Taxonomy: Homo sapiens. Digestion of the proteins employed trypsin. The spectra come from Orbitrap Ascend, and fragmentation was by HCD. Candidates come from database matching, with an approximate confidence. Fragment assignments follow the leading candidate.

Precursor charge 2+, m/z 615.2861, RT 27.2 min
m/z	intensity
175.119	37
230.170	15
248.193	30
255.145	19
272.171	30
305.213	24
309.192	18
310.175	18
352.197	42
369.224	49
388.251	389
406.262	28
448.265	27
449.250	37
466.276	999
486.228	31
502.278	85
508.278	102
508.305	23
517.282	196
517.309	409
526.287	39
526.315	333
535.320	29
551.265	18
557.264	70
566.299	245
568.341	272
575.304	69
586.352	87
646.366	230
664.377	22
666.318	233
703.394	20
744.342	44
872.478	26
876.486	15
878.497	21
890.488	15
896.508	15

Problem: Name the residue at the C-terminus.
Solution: Arginine, symbol R.

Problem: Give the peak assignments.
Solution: y1 at 175.119, y2 at 272.171, y3 at 369.224, y4 at 466.276, y6 at 744.342, b1 at 486.228, y2-NH3 at 255.145, y3-NH3 at 352.197, y4-H2O at 448.265, y4-NH3 at 449.250, y6-H3PO4 at 646.366, b3-H3PO4 at 666.318, precursor-H3PO4(2+) at 566.299, cleaved tag at 305.213

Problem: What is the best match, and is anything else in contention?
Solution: [TMTpro]-T[Phospho]PT[Phospho]PPPR, probability 0.99

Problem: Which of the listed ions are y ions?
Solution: y1, y2, y3, y4 and y6.